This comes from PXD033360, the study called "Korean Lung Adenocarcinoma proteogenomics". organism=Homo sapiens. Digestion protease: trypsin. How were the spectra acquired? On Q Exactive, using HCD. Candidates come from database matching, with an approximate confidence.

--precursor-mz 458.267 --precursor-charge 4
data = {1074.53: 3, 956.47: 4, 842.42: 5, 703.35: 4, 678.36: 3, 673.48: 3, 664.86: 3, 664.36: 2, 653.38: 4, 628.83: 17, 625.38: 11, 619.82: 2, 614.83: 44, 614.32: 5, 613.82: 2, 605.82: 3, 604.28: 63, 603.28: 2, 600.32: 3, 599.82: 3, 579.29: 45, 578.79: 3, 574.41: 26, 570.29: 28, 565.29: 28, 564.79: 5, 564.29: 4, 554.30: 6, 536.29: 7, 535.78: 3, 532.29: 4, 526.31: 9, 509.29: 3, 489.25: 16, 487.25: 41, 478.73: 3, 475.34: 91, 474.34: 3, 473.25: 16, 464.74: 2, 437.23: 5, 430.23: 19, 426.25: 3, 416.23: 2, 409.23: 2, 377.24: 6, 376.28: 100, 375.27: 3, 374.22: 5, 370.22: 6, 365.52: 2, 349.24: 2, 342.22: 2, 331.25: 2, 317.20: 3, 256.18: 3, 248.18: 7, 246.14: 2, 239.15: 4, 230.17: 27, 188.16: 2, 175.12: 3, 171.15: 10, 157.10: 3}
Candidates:
  [+229.1629]-SGDDVRNPSVVVK[+229.1629] (0.99)
Calculated mass: 1829.0413 Da
Matched intensity: 69%
Cleavages seen: 12 of 12
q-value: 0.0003
From protein: Collagen alpha-3(VI) chain (COL6A3, P12111)
Neutral mass: 1829.039 Da
Order not fixed by the main ion series: none
Fragment annotation:
376.28  y1
475.34  y2
574.41  y3
673.48  y4
317.20  b1
374.22  b2
489.25  b3
604.28  b4
703.35  b5
430.23  b6++
487.25  b7++
535.78  b8++
579.29  b9++
628.83  b10++
678.36  b11++
842.42  b6-NH3
956.47  b7-NH3
478.73  b7-NH3++
570.29  b9-H2O++
619.82  b10-H2O++
256.18  internal-VR
370.22  internal-VRN
230.17  intact tag